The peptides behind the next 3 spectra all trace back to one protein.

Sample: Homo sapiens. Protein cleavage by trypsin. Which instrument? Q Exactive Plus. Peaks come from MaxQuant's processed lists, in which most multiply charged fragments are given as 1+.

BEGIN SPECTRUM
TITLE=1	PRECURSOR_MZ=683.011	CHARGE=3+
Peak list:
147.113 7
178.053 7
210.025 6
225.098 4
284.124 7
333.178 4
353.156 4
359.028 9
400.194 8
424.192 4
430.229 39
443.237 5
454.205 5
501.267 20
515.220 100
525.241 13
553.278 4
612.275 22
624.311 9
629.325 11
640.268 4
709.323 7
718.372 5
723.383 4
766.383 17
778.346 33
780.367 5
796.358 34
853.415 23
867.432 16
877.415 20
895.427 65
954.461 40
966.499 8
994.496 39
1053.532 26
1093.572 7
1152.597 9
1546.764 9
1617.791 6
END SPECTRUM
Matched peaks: y1 (147.113), internal SH (225.098), internal PGE (284.124), y3 (333.178), internal SHQ (353.156), b3 (400.194), internal SHQA (424.192), y4 (430.229), internal TSHQ (454.205), y5 (501.267), b4 (515.220), b5 (612.275), y6 (629.325), b6 (709.323), y7 (766.383), b7-H2O (778.346), b7 (796.358), y8 (853.415), a8 (867.432), b8-H2O (877.415), b8 (895.427), y9 (954.461), y18²⁺ (966.499), b9 (994.496), y10 (1053.532), b10 (1093.572), y11 (1152.597), b14 (1546.764), b15 (1617.791)
Best match: DRQDPPSVVVTSHQAPGEK
Confidence: almost certain

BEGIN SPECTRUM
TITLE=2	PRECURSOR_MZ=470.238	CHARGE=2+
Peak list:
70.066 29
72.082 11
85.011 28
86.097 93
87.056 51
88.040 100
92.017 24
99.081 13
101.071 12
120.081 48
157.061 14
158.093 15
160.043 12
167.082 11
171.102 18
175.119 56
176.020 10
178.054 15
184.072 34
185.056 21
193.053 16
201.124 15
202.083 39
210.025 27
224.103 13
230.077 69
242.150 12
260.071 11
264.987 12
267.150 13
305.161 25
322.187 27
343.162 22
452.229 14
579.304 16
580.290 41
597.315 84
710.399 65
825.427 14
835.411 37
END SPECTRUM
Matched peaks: imm L/I (86.097), a1 (87.056), imm D (88.040), imm Q (101.071), imm F (120.081), y1-NH3 (158.093), y1 (175.119), a2 (202.083), b2 (230.077), internal LQ (242.150), y2-NH3 (305.161), y2 (322.187), b3 (343.162), y3-NH3 (452.229), y4-H2O (579.304), y4-NH3 (580.290), y4 (597.315), y5 (710.399), y6 (825.427)
Best match: NDLQFFR
Confidence: almost certain

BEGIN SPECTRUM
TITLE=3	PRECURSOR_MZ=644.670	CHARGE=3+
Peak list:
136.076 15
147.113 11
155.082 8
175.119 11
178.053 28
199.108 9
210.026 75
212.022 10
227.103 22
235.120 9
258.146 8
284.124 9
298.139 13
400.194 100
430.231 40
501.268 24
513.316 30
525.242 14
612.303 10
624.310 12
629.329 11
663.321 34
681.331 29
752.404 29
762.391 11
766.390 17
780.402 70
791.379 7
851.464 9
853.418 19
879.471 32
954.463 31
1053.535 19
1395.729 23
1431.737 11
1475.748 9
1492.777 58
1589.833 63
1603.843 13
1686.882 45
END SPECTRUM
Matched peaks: y1 (147.113), internal PG (155.082), y2-H2O (258.146), internal PGE (284.124), b3 (400.194), y4 (430.231), y5 (501.268), y6-NH3 (612.303), y6 (629.329), b6-H2O (663.321), b6 (681.331), a7 (752.404), b7-H2O (762.391), y7 (766.390), b7 (780.402), y8 (853.418), b8 (879.471), y9 (954.463), y10 (1053.535), b13 (1431.737)
Best match: RQDPPSVVVTSHQAPGEK
Confidence: almost certain

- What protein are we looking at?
  Zinc-alpha-2-glycoprotein (AZGP1, P25311).

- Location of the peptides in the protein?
  NDLQFFR (54-60), DRQDPPSVVVTSHQAPGEK (202-220), RQDPPSVVVTSHQAPGEK (203-220).

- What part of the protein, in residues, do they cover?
  9% of the protein: 26 of 298 residues.